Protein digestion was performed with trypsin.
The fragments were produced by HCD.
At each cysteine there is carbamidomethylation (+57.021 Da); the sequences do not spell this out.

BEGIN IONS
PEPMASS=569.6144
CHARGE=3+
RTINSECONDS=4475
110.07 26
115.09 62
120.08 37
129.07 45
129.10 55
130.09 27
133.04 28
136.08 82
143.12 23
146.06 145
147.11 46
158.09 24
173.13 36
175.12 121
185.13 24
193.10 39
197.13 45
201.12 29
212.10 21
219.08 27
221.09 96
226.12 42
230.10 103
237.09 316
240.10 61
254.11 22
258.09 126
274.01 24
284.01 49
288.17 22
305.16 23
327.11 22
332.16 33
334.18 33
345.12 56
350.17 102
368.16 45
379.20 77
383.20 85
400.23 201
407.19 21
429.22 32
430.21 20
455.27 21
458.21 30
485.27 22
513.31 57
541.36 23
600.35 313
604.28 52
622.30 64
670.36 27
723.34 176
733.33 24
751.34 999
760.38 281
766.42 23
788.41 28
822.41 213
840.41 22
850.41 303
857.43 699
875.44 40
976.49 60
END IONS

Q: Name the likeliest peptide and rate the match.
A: FRGSSSEVPCSLPQR, confident

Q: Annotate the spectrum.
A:
175.12	y1 +R
400.23	y3 +PQ
513.31	y4 +L
600.35	y5 +S
760.38	y6 +C
857.43	y7 +P
429.22	y7^2+
622.30	b6
751.34	b7 +E
850.41	b8 +V
158.09	y1-NH3
383.20	y3-NH3
840.41	y7-NH3
604.28	b6-H2O
733.33	b7-H2O
723.34	a7
822.41	a8
173.13	int SL-CO
197.13	int VP
201.12	int SL
226.12	int PQ
230.10	int PC-CO
258.09	int PC
327.11	int PCS-H2O
345.12	int PCS
458.21	int PCSL
120.08	imm(F)
133.04	imm(C(cam))